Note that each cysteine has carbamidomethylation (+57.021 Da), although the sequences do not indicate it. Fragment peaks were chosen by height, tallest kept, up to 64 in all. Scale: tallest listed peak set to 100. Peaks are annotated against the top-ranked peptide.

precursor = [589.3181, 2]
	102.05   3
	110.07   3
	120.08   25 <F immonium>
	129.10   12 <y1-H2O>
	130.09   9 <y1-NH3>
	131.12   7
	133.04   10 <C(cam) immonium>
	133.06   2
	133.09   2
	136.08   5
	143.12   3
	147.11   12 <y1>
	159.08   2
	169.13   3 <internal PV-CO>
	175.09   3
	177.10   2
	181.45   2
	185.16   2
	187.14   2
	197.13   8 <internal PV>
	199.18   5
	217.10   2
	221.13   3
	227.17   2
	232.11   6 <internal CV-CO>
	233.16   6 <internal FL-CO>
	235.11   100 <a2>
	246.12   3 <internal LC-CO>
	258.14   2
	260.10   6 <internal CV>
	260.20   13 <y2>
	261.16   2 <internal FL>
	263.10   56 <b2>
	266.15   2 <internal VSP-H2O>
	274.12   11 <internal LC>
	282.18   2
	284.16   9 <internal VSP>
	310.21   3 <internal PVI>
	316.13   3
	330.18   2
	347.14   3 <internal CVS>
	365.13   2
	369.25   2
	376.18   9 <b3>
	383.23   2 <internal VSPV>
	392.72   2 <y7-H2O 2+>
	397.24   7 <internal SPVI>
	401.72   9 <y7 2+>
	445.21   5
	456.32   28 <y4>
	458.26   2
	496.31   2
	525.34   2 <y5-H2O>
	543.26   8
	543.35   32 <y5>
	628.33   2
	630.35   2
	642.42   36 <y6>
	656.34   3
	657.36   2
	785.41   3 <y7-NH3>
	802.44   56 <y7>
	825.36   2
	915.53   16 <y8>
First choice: DFLCVSPVIK, 0.99
Monoisotopic mass: 1176.6213 Da | Mass error: +0.3 ppm | Bond coverage: 7 of 9 | Protein: 1-phosphatidylinositol 4-kinase (DDB_G0277537, Q54ZN9) | Protein positions: 419-428 | Species: Dictyostelium discoideum

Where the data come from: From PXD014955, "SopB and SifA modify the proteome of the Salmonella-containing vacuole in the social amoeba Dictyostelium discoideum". Species in the dataset: Dictyostelium discoideum and Salmonella enterica subsp. enterica serovar Typhimurium str. 14028S. Sample details: fraction: gel slice 2. Enzyme used for proteolysis: trypsin. MS/MS on Q Exactive, fragmentation by HCD.